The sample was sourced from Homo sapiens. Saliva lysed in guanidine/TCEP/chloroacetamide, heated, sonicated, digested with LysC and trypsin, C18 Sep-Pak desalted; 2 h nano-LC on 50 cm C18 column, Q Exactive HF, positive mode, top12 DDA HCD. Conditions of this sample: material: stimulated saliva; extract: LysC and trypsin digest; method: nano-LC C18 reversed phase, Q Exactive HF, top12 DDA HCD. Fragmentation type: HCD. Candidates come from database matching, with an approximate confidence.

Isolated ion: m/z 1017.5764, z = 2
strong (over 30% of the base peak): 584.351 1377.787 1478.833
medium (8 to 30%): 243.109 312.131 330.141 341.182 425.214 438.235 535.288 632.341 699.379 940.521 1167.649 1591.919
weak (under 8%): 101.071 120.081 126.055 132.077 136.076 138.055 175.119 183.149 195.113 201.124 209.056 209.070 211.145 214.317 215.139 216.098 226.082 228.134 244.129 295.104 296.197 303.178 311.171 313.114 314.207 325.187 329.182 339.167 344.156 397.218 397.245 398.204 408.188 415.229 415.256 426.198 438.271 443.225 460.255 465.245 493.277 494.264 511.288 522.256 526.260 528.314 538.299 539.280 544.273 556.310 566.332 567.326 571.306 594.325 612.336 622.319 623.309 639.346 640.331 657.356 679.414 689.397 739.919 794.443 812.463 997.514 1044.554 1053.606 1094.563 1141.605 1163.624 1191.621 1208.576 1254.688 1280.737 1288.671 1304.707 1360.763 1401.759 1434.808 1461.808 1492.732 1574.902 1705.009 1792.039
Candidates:
1. NQSLLTPLNLQIDPAIQR [99%]
Mods: none | Elemental formula: C89H152N26O28 | Share of listed intensity explained: 74% | Residues whose order the peaks leave open: N1-Q2, P14-I16
Identified fragments: 101.071: imm(Q); 175.119: y1; 183.149: internal PL-CO; 201.124: internal SL; 211.145: internal PL; 215.139: internal LT; 216.098: internal QS; 226.082: b2-NH3; 228.134: internal LN; 243.109: b2; 296.197: internal SLL-H2O; 303.178: y2; 311.171: internal QSL-H2O; 312.131: b3-H2O; 313.114: b3-NH3; 314.207: internal SLL; 325.187: internal PLN; 329.182: internal QSL; 330.141: b3; 415.229: a4; 415.256: internal SLLT; 425.214: b4-H2O; 426.198: b4-NH3; 438.271: internal PLNL; 443.225: b4; 528.314: a5; 538.299: b5-H2O; 539.280: b5-NH3; 556.310: b5; 566.332: internal PLNLQ; 567.326: y5-NH3; 584.351: y5; 639.346: b6-H2O; 640.331: b6-NH3; 657.356: b6; 679.414: internal PLNLQI; 689.397: y12++; 699.379: y6; 739.919: y13++; 812.463: y7; 940.521: y8; 1053.606: y9; 1167.649: y10; 1280.737: y11; 1360.763: y12-NH3; 1377.787: y12; 1461.808: y13-NH3; 1478.833: y13; 1574.902: y14-NH3; 1591.919: y14; 1705.009: y15; 1792.039: y16